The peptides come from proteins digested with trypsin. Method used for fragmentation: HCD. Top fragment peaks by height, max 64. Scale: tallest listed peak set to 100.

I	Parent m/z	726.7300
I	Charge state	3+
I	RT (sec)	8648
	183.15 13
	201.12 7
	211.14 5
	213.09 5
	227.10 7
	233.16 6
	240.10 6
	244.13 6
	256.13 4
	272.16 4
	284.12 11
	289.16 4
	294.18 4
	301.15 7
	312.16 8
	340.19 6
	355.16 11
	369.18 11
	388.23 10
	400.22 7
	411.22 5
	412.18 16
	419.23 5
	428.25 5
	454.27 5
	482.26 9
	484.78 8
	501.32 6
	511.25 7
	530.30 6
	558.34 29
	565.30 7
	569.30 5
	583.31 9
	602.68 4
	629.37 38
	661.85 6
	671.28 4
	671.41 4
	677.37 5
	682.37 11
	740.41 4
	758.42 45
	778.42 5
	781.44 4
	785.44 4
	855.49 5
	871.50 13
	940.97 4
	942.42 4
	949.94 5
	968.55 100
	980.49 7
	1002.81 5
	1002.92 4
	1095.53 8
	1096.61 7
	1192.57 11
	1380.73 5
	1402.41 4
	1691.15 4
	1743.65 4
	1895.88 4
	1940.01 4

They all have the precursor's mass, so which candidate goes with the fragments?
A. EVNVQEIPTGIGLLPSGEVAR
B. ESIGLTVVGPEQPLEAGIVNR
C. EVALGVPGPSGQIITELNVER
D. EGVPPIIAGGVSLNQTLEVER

Answer B: ESIGLTVVGPEQPLEAGIVNR. b and y ions with a match: 0 for A, 11 for B, 0 for C and 0 for D.

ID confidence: 99%
Fragment ions:
PL-CO internal 183.15
SI internal 201.12
PL internal 211.14
PE internal 227.10
GLT internal 272.16
GPE internal 284.12
y2 289.16
b3-H2O 312.16
PLE internal 340.19
PEQ internal 355.16
b4-H2O 369.18
y3 388.23
PLEA internal 411.22
GPEQ internal 412.18
b5-H2O 482.26
y9(2+) 484.78
y4 501.32
y5 558.34
PEQPL internal 565.30
b6-H2O 583.31
y6 629.37
y12(2+) 661.85
b7-H2O 682.37
y7-H2O 740.41
y7 758.42
b8-H2O 781.44
y8 871.50
y9 968.55
y10 1096.61